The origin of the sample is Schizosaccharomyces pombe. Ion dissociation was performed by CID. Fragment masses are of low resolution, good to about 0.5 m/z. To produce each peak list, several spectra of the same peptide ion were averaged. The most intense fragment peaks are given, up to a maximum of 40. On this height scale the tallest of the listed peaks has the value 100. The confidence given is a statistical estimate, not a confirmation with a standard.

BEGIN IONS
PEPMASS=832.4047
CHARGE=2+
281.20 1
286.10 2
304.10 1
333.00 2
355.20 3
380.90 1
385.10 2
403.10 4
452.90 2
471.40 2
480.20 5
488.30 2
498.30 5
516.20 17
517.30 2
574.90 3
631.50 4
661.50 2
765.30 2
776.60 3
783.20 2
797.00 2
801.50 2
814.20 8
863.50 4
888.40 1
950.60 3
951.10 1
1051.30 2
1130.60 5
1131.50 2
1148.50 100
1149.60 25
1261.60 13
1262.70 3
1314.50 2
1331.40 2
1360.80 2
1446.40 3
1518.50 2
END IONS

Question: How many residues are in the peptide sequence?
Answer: Length: 16 residues.

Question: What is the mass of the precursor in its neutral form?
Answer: Multiplying (m/z − 1.00728) by 2 gives a neutral mass of 1662.795 Da.

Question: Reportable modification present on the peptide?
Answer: Nope.

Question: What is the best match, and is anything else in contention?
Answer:
#1 SSEVLPTSSDTNLDAK (confident)

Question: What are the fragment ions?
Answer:
1148.50 y11
1149.60 y11 M+1
516.20 b5
1261.60 y12
1130.60 y11-H2O
498.30 b5-H2O
863.50 y8
631.50 y12++
403.10 b4
1262.70 y12 M+1
574.90 y11++
776.60 y7
950.60 y9
801.50 b8
517.30 b5 M+1
488.30 a5
1360.80 y13
385.10 b4-H2O
286.10 b3-H2O
304.10 b3
888.40 b9

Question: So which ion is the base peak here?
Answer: The peak at m/z 1148.50 comes from y11, that is, the last 11 residues (PTSSDTNLDAK), charge 1+.

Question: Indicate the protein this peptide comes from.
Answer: Cell wall alpha-1,3-glucan synthase ags1 (ags1, Q9USK8), residues 1643 to 1658.

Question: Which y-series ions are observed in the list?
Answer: y7, y8, y9, y11, y12 and y13.